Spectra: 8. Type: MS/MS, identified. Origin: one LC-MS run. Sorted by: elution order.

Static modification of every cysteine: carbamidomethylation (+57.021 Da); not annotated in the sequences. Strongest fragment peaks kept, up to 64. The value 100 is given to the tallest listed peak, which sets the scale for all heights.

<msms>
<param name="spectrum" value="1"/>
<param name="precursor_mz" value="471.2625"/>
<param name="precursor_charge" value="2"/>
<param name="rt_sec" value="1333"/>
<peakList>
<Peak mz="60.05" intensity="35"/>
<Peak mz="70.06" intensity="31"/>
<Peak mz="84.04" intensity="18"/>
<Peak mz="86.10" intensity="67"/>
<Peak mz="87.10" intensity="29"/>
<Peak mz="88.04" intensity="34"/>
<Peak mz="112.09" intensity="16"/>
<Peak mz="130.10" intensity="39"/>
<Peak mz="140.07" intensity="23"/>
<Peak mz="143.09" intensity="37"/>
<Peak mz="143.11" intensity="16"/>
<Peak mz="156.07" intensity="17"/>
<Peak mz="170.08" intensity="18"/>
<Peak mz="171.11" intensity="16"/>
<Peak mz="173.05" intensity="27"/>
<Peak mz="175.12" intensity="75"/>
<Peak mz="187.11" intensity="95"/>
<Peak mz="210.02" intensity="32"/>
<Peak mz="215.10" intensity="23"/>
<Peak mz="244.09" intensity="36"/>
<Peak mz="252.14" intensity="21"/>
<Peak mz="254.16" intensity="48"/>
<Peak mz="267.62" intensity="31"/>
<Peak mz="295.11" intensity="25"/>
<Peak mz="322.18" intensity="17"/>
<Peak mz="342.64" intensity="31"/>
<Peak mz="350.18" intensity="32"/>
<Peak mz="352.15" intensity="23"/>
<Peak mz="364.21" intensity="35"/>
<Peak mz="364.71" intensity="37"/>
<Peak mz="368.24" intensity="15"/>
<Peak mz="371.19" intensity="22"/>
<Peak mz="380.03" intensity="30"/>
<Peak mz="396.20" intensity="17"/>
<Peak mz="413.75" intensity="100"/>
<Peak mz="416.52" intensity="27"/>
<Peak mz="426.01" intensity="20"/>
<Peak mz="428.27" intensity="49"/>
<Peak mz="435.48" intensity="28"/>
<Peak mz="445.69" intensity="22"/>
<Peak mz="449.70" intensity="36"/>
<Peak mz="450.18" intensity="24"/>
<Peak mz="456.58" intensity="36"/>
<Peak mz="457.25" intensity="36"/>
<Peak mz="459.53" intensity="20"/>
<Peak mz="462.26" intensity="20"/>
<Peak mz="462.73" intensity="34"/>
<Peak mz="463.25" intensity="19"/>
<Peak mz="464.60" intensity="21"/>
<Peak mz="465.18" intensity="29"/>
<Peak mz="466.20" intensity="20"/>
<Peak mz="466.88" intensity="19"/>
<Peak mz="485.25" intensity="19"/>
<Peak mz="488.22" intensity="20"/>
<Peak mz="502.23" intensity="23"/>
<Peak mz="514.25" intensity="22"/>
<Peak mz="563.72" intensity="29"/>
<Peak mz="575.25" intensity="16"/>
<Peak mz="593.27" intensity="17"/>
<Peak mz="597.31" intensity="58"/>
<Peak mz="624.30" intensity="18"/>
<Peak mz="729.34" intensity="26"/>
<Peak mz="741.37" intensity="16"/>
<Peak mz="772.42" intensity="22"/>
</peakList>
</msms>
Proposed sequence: DVLADRPR
How sure: 90%
PTMs: none
Backbone bonds with an ion: 4 of 7
Interpreted peaks: 70.06 immonium P, 86.10 immonium L/I, 88.04 a(1), 112.09 immonium R-NH3, 175.12 y(1), 187.11 a(2), 215.10 b(2), 254.16 y(2)-H2O, 364.21 y(6)^2+, 413.75 y(7)^2+, 428.27 y(3), 514.25 b(5), 597.31 y(5)-NH3

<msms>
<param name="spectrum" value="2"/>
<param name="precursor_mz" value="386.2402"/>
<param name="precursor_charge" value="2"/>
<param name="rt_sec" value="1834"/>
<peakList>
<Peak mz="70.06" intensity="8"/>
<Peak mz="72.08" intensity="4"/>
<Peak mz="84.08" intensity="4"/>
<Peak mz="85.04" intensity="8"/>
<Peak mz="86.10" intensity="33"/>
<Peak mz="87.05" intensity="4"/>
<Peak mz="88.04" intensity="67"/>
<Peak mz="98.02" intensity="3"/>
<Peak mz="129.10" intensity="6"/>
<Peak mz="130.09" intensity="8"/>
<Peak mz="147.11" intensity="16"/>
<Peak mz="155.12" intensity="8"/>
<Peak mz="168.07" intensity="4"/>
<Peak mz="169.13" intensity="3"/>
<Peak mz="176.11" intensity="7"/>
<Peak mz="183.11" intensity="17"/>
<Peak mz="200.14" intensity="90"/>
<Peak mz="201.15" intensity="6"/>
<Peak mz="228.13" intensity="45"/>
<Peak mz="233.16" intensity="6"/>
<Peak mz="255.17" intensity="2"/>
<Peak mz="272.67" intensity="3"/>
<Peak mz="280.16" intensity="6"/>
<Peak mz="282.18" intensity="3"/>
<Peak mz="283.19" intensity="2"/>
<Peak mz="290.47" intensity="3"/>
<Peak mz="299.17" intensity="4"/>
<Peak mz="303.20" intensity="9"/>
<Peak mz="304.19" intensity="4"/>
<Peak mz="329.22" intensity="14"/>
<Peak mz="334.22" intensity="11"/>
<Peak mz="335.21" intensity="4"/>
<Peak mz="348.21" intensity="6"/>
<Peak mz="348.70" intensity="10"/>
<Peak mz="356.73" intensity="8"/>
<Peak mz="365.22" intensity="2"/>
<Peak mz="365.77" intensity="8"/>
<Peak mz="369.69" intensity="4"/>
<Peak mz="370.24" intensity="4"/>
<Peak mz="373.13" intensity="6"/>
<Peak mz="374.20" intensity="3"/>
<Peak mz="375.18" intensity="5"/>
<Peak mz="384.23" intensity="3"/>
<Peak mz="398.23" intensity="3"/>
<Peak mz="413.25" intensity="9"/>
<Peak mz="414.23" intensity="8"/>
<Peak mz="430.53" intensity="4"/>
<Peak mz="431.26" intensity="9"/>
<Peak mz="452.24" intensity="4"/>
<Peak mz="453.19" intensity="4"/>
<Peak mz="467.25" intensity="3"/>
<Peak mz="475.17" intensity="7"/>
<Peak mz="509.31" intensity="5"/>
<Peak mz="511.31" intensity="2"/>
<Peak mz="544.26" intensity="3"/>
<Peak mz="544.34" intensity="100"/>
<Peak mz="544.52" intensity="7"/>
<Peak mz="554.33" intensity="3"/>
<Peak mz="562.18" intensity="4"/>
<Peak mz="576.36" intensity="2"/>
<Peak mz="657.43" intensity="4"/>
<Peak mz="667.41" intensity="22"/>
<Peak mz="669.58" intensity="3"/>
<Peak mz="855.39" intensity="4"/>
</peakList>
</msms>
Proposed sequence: NIIQGVK
How sure: 98%
PTMs: none
Backbone bonds with an ion: 5 of 6
Interpreted peaks: 72.08 immonium V, 84.08 immonium K-NH3, 86.10 immonium L/I, 87.05 a(1), 129.10 y(1)-H2O, 130.09 y(1)-NH3, 147.11 y(1), 200.14 a(2), 228.13 b(2), 272.67 y(5)^2+, 303.20 y(3), 329.22 y(6)^2+, 413.25 y(4)-H2O, 414.23 y(4)-NH3, 431.26 y(4), 452.24 b(4)-NH3, 544.34 y(5), 657.43 y(6)

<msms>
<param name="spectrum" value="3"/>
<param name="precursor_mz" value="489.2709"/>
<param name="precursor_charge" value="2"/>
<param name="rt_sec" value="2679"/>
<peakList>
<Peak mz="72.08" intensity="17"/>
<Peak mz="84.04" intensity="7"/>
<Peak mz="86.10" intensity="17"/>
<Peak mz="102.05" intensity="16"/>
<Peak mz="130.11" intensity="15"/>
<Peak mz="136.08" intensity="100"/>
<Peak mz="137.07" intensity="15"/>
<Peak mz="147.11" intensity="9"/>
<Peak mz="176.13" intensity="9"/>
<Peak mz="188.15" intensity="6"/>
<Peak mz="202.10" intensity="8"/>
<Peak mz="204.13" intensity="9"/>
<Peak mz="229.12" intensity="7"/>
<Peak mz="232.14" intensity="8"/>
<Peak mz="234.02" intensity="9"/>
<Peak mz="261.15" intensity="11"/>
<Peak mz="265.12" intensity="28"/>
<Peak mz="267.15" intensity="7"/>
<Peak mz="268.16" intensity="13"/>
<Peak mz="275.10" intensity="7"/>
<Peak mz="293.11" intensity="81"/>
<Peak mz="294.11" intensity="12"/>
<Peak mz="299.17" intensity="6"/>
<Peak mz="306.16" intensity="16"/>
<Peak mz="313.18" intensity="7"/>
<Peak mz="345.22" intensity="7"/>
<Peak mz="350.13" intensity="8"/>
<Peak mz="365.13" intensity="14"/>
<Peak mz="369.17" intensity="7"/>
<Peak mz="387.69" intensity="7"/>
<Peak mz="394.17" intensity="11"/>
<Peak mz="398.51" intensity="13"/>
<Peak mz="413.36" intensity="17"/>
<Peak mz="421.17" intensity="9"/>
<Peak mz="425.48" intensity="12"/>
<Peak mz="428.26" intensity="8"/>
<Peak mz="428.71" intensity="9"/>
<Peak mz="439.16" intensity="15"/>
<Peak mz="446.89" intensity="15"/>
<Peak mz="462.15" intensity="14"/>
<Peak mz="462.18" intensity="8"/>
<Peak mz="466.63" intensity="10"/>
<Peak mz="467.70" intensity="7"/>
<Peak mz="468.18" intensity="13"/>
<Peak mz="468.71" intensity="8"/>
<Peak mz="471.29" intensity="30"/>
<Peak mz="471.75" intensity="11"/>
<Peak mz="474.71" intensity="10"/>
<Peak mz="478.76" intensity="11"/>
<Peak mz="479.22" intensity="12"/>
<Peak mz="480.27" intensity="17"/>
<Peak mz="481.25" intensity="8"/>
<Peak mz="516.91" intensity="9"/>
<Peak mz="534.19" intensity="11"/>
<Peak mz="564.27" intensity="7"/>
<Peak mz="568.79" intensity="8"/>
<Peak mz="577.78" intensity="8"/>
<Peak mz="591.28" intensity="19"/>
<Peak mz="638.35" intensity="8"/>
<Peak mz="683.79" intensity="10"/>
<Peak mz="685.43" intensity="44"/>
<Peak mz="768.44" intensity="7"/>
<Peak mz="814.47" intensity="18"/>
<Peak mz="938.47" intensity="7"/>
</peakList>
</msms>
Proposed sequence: YETLPIGGK
How sure: 99%
PTMs: none
Backbone bonds with an ion: 6 of 8
Interpreted peaks: 84.04 immonium E-H2O, 86.10 immonium L/I, 102.05 immonium E, 136.08 immonium Y, 147.11 y(1), 261.15 y(3), 265.12 a(2), 275.10 b(2)-H2O, 293.11 b(2), 394.17 b(3), 471.29 y(5), 685.43 y(7), 814.47 y(8)

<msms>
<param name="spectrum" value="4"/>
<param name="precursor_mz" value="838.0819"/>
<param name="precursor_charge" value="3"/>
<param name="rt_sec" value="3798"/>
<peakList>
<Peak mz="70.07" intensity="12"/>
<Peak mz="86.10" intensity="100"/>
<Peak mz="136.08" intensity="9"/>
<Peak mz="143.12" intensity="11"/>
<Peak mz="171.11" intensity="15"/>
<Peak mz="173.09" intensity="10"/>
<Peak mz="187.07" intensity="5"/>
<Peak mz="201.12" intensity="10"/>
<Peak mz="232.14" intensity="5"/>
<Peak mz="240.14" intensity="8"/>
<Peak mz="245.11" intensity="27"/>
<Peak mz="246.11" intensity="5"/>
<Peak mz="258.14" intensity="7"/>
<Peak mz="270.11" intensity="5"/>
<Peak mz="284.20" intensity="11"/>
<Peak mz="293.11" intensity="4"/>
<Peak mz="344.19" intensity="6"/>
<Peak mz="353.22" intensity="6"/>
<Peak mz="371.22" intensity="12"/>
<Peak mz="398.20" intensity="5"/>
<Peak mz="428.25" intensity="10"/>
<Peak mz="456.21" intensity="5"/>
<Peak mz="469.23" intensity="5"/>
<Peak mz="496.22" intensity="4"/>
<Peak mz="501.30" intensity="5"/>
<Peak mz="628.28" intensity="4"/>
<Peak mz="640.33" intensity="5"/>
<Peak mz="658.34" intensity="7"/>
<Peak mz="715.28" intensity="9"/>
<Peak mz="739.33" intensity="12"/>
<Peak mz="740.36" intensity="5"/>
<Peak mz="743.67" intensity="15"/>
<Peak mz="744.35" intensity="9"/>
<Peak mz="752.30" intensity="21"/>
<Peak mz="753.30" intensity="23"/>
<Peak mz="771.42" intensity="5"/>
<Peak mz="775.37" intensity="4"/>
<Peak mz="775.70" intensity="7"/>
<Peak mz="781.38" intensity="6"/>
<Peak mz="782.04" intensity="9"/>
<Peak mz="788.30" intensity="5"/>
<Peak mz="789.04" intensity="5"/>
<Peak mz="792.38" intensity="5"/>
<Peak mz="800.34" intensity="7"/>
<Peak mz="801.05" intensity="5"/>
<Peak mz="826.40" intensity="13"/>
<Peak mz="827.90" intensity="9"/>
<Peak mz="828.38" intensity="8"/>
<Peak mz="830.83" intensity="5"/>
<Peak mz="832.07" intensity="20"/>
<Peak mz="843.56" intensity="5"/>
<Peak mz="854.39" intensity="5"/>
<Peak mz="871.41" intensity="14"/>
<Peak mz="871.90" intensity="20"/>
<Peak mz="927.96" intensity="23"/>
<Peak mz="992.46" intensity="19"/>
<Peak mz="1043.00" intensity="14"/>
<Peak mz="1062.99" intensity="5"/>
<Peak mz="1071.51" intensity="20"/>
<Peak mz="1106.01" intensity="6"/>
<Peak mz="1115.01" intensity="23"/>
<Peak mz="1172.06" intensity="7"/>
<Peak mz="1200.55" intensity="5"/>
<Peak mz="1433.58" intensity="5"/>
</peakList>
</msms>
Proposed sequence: LGLSGTELSAQTVTYHDPCHLGR
How sure: 99%
PTMs: only the fixed ones
Backbone bonds with an ion: 13 of 22
Interpreted peaks: 70.07 immonium P, 86.10 immonium L/I, 136.08 immonium Y, 143.12 a(2), 171.11 b(2), 201.12 int LS, 232.14 y(2), 284.20 b(3), 353.22 b(4)-H2O, 371.22 b(4), 428.25 b(5), 496.22 y(8)^2+, 628.28 y(10)^2+, 640.33 b(7)-H2O, 658.34 b(7), 771.42 b(8), 781.38 y(21)^3+, 792.38 y(13)^2+, 827.90 y(14)^2+, 832.07 precursor-H2O^3+, 854.39 y(7), 871.41 y(15)^2+, 927.96 y(16)^2+, 992.46 y(17)^2+, 1043.00 y(18)^2+, 1062.99 y(19)-NH3^2+, 1071.51 y(19)^2+, 1106.01 y(20)-H2O^2+, 1115.01 y(20)^2+

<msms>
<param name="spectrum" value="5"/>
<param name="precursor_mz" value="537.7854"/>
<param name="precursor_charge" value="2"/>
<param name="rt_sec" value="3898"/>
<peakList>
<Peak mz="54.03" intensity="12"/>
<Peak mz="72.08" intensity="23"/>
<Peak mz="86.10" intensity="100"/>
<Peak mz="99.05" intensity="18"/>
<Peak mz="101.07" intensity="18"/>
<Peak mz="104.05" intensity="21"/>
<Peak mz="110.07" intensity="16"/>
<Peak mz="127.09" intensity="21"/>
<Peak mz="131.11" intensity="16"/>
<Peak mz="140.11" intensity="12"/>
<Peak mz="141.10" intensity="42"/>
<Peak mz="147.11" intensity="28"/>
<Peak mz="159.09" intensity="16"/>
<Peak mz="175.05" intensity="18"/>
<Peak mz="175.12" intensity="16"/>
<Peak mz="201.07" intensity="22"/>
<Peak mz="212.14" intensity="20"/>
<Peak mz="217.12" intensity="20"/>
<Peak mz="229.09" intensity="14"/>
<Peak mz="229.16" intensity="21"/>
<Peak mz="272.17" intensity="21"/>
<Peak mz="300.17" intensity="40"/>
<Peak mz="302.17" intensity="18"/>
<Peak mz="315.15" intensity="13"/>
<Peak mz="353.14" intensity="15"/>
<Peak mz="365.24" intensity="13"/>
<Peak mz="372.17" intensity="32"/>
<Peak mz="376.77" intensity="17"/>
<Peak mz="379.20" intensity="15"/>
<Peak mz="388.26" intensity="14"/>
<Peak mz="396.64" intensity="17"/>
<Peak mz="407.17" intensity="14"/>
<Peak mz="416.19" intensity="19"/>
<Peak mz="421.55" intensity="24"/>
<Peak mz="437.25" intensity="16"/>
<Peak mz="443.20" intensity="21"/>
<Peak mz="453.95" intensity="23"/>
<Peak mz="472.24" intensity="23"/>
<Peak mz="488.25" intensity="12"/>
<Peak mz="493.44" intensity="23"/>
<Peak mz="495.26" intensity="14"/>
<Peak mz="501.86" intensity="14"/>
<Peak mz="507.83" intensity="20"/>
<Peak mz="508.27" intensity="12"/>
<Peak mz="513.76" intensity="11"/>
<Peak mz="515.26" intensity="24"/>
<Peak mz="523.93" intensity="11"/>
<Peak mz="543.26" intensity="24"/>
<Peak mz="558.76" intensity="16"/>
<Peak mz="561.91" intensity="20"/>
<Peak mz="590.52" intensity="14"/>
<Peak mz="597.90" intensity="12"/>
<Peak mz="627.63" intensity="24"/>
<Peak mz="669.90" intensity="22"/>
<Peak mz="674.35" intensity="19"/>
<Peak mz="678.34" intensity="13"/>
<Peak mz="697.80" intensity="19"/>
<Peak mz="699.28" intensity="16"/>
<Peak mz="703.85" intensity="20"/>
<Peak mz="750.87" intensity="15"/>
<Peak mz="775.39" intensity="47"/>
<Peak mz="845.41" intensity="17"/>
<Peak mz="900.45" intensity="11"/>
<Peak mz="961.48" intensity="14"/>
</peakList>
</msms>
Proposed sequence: IWTFHGWK
How sure: 90%
PTMs: none
Backbone bonds with an ion: 4 of 7
Interpreted peaks: 86.10 immonium L/I, 110.07 immonium H, 147.11 y(1), 272.17 a(2), 300.17 b(2), 379.20 y(6)-H2O^2+, 472.24 y(7)-H2O^2+, 674.35 y(5), 775.39 y(6), 961.48 y(7)

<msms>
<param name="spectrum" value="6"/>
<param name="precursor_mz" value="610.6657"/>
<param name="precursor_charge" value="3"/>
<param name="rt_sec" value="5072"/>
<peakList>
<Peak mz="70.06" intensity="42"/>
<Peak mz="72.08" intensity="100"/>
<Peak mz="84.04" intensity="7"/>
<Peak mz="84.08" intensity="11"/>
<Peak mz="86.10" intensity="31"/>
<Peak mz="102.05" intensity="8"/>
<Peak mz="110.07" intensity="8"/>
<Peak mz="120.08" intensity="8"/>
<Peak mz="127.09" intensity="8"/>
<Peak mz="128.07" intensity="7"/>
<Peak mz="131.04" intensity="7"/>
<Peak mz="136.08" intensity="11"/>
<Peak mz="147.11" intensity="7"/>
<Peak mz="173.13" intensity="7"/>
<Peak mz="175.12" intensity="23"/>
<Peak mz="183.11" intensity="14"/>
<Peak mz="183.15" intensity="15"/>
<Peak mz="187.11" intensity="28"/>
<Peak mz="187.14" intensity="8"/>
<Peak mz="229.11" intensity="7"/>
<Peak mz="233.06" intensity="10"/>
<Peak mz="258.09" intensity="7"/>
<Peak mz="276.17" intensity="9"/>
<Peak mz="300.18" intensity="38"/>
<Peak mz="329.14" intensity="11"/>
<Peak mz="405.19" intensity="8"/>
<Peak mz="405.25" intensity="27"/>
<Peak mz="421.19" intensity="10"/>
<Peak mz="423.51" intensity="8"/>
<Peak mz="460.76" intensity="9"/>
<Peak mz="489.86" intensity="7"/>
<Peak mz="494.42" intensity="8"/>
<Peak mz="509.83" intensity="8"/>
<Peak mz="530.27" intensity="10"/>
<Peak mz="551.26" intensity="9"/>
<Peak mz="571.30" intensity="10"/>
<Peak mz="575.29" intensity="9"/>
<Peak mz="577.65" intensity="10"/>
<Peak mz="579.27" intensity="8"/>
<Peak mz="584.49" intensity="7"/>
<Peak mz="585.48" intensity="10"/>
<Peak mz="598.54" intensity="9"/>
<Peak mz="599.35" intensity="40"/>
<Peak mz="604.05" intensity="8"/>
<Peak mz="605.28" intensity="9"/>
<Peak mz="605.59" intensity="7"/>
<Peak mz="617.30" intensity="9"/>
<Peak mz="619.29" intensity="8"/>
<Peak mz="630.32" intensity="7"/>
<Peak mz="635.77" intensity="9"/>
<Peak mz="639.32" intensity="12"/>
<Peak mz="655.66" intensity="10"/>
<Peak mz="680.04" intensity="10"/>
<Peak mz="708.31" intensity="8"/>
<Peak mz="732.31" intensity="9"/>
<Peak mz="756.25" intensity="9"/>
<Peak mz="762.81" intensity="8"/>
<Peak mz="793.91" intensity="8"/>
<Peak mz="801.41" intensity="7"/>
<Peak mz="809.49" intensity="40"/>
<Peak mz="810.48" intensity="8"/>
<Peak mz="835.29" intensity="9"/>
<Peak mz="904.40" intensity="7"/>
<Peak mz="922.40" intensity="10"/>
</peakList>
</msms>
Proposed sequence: DVNTTYVEVPLPVVER
How sure: 90%
PTMs: none
Backbone bonds with an ion: 5 of 15
Interpreted peaks: 70.06 immonium P, 72.08 immonium V, 86.10 immonium L/I, 102.05 immonium E, 136.08 immonium Y, 175.12 y(1), 187.11 a(2), 300.18 y(5)^2+, 329.14 b(3), 405.25 y(7)^2+, 599.35 y(5), 809.49 y(7), 904.40 b(8)-H2O, 922.40 b(8)

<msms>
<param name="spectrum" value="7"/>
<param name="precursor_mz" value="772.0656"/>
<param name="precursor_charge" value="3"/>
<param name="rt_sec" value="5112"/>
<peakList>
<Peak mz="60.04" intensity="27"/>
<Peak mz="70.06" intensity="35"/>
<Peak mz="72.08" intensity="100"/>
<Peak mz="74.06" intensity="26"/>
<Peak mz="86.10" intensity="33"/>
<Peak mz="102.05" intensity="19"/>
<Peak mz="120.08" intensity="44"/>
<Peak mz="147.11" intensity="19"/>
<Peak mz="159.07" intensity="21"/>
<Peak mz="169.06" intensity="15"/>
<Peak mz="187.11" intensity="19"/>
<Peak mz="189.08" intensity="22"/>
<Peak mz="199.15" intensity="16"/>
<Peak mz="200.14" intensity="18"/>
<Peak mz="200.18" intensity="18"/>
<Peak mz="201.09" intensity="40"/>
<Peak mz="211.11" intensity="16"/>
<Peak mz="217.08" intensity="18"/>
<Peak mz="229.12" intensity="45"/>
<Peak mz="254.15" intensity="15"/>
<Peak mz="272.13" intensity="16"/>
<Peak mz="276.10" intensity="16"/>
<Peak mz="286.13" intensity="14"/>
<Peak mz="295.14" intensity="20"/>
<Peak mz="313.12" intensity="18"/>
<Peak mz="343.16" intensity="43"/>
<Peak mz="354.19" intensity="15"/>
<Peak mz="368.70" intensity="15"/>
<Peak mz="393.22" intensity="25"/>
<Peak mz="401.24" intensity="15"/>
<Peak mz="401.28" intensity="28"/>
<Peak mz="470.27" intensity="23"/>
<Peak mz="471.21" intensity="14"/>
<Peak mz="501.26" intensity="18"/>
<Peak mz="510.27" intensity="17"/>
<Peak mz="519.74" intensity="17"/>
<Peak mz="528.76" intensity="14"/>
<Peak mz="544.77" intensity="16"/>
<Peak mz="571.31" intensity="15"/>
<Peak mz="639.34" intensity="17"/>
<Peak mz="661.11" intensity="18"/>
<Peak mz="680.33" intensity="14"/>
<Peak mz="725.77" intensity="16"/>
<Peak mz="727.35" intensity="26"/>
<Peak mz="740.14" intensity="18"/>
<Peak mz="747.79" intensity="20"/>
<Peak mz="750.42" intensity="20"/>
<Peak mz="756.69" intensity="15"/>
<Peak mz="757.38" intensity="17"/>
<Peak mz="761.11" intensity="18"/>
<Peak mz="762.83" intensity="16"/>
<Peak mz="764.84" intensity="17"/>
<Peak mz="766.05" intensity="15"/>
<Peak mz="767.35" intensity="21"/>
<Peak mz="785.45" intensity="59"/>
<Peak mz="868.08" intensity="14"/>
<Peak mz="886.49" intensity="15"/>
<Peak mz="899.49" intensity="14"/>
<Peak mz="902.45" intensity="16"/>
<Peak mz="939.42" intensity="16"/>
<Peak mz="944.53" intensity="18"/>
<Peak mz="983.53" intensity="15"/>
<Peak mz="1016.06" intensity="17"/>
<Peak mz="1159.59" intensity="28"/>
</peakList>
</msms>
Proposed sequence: AEAAGVEVETVVSEGTPASEILR
How sure: 90%
PTMs: none
Backbone bonds with an ion: 8 of 22
Interpreted peaks: 70.06 immonium P, 72.08 immonium V, 74.06 immonium T, 86.10 immonium L/I, 102.05 immonium E, 201.09 b(2), 272.13 b(3), 343.16 b(4), 393.22 y(7)^2+, 401.28 y(3), 571.31 y(11)-H2O^2+, 727.35 b(8), 766.05 precursor-H2O^3+, 785.45 y(7), 886.49 y(8), 939.42 b(10)-H2O, 1159.59 y(11)

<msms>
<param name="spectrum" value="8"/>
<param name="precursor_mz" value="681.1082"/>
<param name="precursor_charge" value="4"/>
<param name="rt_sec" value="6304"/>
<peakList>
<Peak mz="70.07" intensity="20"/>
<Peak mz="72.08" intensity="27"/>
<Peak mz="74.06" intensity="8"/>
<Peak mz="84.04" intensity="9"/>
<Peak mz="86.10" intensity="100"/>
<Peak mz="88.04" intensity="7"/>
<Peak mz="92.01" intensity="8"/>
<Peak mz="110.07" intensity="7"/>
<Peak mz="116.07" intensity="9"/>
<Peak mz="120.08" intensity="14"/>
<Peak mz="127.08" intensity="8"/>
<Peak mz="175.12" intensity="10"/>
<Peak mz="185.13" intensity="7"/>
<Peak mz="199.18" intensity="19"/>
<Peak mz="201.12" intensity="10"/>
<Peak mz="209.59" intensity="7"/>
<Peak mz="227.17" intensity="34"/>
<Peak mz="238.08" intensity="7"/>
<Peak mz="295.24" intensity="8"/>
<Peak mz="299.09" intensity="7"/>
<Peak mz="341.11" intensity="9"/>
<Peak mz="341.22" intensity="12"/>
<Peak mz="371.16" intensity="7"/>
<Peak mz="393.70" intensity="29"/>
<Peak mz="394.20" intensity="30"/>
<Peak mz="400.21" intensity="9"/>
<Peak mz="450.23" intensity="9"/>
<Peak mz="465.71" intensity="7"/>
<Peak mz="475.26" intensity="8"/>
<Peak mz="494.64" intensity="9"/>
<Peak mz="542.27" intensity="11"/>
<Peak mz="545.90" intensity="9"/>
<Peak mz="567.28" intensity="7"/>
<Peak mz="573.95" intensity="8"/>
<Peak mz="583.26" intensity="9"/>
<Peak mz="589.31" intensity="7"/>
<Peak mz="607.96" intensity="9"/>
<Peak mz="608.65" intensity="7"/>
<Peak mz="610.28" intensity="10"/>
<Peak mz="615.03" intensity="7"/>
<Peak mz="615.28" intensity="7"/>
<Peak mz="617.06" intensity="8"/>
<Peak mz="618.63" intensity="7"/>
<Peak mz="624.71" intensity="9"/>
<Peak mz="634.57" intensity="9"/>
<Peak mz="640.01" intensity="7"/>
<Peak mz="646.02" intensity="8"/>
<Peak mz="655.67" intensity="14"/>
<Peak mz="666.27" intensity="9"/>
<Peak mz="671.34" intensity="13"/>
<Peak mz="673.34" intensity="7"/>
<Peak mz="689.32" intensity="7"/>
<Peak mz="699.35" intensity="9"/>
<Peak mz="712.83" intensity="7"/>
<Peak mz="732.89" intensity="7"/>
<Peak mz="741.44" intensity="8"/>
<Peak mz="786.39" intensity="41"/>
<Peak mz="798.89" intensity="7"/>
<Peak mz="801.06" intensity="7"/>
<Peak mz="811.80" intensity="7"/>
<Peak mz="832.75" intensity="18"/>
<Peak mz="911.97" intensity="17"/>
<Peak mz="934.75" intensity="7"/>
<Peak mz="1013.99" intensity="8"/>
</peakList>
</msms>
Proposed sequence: LLNDAGLELADAKHDFVIPFGFYR
How sure: 90%
PTMs: none
Backbone bonds with an ion: 7 of 23
Interpreted peaks: 70.07 immonium P, 72.08 immonium V, 84.04 immonium E-H2O, 86.10 immonium L/I, 110.07 immonium H, 120.08 immonium F, 175.12 y(1), 185.13 int LA, 199.18 a(2), 227.17 b(2), 341.22 b(3), 393.70 y(6)^2+, 450.23 y(7)^2+, 542.27 y(4), 567.28 b(6)-NH3, 646.02 b(18)^3+, 699.35 y(11)^2+, 786.39 y(6), 911.97 b(17)^2+

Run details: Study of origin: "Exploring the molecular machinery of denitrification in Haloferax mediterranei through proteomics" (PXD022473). The sample derives from Haloferax mediterranei ATCC 33500. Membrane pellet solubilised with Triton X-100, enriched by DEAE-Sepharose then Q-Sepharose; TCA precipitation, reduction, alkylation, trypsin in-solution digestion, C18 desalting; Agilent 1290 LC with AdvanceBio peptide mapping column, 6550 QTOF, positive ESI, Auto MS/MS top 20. Experimental condition: strain: R-4 (ATCC 33500); material: membrane fraction (detergent micelles); genotype: wild type; treatment: anaerobic with 50 mM nitrate (denitrifying); time: 6 days anaerobic incubation; medium: 20% salt water with 0.5% yeast extract; extract: Triton X-100 solubilised membrane proteins; method: reversed-phase peptide LC, positive ESI QTOF, Auto MS/MS. The protease here was trypsin. Fragmentation mode: CID.